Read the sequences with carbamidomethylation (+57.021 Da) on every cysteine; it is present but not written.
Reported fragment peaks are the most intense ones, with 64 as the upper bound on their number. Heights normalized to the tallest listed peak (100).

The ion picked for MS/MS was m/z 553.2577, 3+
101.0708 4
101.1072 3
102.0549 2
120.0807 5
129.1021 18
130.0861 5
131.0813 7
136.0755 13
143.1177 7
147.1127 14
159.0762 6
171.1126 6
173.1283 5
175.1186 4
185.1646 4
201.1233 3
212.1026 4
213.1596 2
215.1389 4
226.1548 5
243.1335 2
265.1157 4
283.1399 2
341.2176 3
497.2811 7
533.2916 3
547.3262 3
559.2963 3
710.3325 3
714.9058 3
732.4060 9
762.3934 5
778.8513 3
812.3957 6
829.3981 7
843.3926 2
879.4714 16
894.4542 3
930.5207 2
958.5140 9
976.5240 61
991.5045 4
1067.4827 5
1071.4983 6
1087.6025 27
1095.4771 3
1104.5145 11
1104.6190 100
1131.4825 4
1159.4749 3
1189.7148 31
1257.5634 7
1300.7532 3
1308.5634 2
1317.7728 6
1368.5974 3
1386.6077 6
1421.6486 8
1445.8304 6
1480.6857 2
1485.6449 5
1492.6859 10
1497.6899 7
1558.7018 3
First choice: TGLEADDLEEM[Oxidation]YKK
Assignment confidence: high
Could also be: none in contention
PTMs: oxidation on M11
Molecular formula: C70H112N16O28S
Monoisotopic mass: 1656.7553 Da
Explained intensity: 17%
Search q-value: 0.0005
Labelled peaks: y1 (147.1127) | y6 (843.3926) | y8 (1071.4983) | y10 (1257.5634) | y11 (1386.6077) | b2 (159.0762) | y1-H2O (129.1021) | y1-NH3 (130.0861) | y11-H2O (1368.5974) | a2 (131.0813) | Imm-K (101.1072) | Imm-E (102.0549) | Imm-Y (136.0755)

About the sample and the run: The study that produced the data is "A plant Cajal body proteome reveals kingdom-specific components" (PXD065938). This one is from Nicotiana benthamiana. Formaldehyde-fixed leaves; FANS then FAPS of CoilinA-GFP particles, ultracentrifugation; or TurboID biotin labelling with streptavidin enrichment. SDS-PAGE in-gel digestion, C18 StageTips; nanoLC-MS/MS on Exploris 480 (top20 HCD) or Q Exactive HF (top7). The sample: material: leaf nuclear fractions and isolated Cajal bodies; extract: fluorescence-activated sorted nuclei and particles, crosslink reversed; method: label-free, Orbitrap Exploris 480, top20 HCD; pooled peak list. Proteins were cut into peptides with trypsin. The peak lists were processed by MaxQuant, which moves fragments of known charge to their 1+ m/z.